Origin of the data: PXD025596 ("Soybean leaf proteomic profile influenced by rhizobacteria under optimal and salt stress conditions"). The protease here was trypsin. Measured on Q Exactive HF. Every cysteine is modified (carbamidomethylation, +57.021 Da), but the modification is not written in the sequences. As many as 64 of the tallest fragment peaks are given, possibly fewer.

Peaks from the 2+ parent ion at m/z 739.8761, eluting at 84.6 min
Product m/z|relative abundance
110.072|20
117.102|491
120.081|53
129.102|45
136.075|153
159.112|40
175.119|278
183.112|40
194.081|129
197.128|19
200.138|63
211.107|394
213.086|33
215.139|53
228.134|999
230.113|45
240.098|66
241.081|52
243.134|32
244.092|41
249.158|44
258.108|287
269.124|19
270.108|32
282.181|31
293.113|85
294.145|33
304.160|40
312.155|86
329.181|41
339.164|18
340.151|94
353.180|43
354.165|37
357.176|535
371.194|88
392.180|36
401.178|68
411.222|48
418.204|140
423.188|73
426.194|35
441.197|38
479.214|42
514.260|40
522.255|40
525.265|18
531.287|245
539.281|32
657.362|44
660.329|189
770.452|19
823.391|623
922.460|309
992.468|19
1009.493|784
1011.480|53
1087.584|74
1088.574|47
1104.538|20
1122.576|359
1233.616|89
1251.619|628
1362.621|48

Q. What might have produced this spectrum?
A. VQELSVYEINER
Confidence: 0.99

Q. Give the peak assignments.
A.
228.134 → b(2)
1009.493 → y(8)
1251.619 → y(10)
823.391 → y(6)
357.176 → b(3)
211.107 → b(2)-17
1122.576 → y(9)
922.460 → y(7)
258.108 → internal-QE
175.119 → y(1)
531.287 → y(4)
660.329 → y(5)
136.075 → imm Y
418.204 → y(3)
340.151 → b(3)-17
1233.616 → y(10)-18
371.194 → internal-QEL
293.113 → internal-YE
401.178 → y(3)-17
240.098 → internal-QE-18
200.138 → a(2)
215.139 → internal-EL-28
230.113 → internal-QE-28
353.180 → internal-QEL-18
479.214 → internal-SVYE
329.181 → a(3)
244.092 → internal-NE
304.160 → y(2)
514.260 → y(4)-17
392.180 → internal-VYE
539.281 → b(5)-18
243.134 → internal-EL
992.468 → y(8)-17
339.164 → b(3)-18